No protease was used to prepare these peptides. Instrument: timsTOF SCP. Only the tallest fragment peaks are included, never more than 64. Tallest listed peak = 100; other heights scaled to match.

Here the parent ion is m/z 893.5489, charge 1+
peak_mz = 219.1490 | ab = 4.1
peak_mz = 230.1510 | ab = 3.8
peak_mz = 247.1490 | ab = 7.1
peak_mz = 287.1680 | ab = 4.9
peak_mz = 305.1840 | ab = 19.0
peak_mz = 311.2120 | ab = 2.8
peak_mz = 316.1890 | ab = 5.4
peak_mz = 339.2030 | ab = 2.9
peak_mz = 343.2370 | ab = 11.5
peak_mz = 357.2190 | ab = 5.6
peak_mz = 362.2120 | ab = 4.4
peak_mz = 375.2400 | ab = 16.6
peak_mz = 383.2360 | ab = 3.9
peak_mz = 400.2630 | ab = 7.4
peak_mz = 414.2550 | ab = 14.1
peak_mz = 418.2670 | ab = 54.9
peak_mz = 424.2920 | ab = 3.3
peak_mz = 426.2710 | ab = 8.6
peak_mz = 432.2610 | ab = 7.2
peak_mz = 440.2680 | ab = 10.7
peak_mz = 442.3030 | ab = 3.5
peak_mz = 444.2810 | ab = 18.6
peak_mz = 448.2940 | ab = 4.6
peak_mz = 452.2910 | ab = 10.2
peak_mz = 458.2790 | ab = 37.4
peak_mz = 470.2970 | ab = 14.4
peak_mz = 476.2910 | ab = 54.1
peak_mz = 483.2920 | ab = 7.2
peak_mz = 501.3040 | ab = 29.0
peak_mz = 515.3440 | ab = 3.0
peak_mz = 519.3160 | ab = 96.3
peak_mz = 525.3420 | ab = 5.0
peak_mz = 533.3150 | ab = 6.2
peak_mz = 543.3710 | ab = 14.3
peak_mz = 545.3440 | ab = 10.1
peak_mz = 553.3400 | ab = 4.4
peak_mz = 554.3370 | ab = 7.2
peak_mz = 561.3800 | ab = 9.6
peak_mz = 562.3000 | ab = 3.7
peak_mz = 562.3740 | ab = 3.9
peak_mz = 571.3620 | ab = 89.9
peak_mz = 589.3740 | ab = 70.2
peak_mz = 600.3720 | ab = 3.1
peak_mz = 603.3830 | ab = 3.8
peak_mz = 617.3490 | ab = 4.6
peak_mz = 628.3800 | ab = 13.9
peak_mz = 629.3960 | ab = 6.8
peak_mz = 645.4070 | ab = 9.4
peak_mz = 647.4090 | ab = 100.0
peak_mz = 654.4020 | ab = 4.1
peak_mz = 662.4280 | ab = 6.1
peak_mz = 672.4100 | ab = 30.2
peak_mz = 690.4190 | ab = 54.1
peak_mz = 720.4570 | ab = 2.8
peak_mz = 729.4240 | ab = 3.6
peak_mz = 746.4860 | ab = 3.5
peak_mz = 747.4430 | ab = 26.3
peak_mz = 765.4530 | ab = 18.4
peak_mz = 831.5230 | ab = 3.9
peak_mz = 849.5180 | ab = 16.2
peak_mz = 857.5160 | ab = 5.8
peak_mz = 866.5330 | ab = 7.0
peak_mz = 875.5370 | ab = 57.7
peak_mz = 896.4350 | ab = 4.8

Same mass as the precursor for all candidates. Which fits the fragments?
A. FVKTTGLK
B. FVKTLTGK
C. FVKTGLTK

B, peptide FVKTLTGK.

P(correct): 0.99
Annotated peaks:
305.1840	y3
418.2670	y4
519.3160	y5
647.4090	y6
746.4860	y7
247.1490	b2
375.2400	b3
476.2910	b4
589.3740	b5
690.4190	b6
747.4430	b7
287.1680	y3-H2O
400.2630	y4-H2O
501.3040	y5-H2O
629.3960	y6-H2O
458.2790	b4-H2O
571.3620	b5-H2O
672.4100	b6-H2O
729.4240	b7-H2O
219.1490	a2
448.2940	a4
561.3800	a5
662.4280	a6
875.5370	prec-H2O
230.1510	internal KT
316.1890	internal TLT
343.2370	internal KTL
442.3030	internal VKTL
444.2810	internal KTLT
562.3740	a5 isotope